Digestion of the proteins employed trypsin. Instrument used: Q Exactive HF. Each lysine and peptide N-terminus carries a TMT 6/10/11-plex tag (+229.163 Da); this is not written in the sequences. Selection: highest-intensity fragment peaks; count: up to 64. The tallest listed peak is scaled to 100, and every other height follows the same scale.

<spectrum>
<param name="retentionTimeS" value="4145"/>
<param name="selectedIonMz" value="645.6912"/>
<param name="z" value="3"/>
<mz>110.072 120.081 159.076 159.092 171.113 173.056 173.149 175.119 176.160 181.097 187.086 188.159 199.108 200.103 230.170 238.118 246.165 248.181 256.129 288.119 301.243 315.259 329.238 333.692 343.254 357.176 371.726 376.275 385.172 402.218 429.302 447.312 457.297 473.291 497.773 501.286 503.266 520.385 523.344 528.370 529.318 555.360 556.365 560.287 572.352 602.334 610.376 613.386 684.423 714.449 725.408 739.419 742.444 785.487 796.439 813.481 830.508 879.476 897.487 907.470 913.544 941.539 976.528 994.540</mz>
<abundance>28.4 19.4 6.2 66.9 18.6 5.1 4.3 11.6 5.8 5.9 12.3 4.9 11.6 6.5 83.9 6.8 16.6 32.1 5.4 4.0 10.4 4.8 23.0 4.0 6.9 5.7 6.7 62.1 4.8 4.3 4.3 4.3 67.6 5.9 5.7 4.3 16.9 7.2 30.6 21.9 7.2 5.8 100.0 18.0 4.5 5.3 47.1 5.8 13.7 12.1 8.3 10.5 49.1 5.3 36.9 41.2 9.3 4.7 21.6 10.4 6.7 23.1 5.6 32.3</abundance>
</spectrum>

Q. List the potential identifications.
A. VQVWAQPTGESFK
Estimated confidence: very strong, 99%

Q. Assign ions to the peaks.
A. {"120.081": "immonium F", "159.076": "internal TG", "159.092": "immonium W", "171.113": "internal PT-28", "181.097": "internal PT-18", "199.108": "internal PT", "200.103": "internal AQ", "230.170": "tag ion", "238.118": "internal PTG-18", "256.129": "internal PTG", "288.119": "internal TGE", "301.243": "a1", "329.238": "b1", "376.275": "y1", "385.172": "internal PTGE", "429.302": "a2", "457.297": "b2", "497.773": "y7^2+", "523.344": "y2", "528.370": "a3", "556.365": "b3", "610.376": "y3", "714.449": "a4", "739.419": "y4", "742.444": "b4", "785.487": "a5", "796.439": "y5", "813.481": "b5", "879.476": "y6-18", "897.487": "y6", "913.544": "a6", "941.539": "b6", "976.528": "y7-18", "994.540": "y7"}

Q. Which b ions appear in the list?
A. b1, b2, b3, b4, b5 and b6.

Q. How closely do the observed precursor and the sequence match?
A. Error in ppm: -7.7 (calculated m/z 645.6962).

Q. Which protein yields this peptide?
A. Alpha-2-HS-glycoprotein (AHSG, A0A5F5Q0V8), residues 66 to 78.